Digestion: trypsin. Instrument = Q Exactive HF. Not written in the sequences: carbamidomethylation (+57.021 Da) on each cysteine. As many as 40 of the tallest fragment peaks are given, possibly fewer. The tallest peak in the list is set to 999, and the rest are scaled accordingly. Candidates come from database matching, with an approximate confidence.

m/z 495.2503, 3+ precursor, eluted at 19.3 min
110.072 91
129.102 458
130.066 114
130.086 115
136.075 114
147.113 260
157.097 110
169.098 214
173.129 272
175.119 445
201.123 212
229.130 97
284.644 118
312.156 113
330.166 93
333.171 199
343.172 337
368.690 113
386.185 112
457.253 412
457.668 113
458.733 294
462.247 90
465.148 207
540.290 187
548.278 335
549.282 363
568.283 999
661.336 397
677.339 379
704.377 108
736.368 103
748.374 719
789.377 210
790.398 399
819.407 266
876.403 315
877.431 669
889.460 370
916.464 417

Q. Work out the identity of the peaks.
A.
  568.283 b5
  748.374 y6
  175.119 y1
  916.464 y8
  677.339 y5
  549.282 y4
  343.172 b3
  458.733 y8 2+
  819.407 y7
  169.098 internal-PA
  333.171 b6 2+
  540.290 a5
  284.644 b5 2+
  368.690 b7 2+
  736.368 b7
  330.166 y5-H2O 2+
  462.247 y3

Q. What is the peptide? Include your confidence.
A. ARDPQPAAQSWTR - 0.99

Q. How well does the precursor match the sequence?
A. Calculated m/z 495.2515 implies an error of -2.5 ppm.

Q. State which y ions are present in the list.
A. y1, y3, y4, y5, y6, y7 and y8.